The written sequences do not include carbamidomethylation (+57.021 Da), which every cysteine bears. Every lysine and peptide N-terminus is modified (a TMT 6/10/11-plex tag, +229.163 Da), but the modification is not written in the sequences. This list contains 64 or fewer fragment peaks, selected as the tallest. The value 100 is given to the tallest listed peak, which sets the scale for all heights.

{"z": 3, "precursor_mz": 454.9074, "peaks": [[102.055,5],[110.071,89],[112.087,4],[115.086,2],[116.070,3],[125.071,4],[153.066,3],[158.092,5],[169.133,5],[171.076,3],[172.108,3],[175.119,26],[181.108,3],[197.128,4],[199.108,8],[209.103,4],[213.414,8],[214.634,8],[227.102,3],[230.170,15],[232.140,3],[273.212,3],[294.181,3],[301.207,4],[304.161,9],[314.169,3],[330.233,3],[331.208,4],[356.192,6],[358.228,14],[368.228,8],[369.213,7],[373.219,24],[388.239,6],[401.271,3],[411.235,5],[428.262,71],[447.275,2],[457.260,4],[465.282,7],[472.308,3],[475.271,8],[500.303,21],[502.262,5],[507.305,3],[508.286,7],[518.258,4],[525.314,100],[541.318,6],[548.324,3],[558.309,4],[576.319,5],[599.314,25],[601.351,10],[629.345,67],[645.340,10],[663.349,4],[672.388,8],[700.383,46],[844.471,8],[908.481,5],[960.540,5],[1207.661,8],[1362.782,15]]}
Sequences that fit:
1) ASSTSTPEPTR (prob. 0.99)
Mods: only the fixed ones
Monoisotopic mass: 1361.6990 Da
Error: +1.0 ppm
Bond coverage: 9 of 10
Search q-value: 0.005
Species: Homo sapiens
Measured neutral mass: 1361.700 Da
Annotation: 102.055 = E immonium, 112.087 = R-NH3 immonium, 158.092 = y1-NH3, 175.119 = y1, 230.170 = tag ion, 273.212 = a1, 301.207 = b1, 356.192 = y3-NH3, 373.219 = y3, 388.239 = b2, 447.275 = a3, 457.260 = b3-H2O, 475.271 = b3, 502.262 = y4, 548.324 = a4, 558.309 = b4-H2O, 576.319 = b4, 599.314 = y5, 645.340 = b5-H2O, 663.349 = b5

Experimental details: The sample is from Homo sapiens. Experimental condition: material: esophageal biopsy; multiplexed: Barrett's esophagus, paired adjacent normal and non-Barrett's control biopsies. For digestion, trypsin was used. Source instrument: Q Exactive HF-X. These are deconvoluted peaks, so an ion of higher charge, the precursor included, can appear at its 1+ m/z.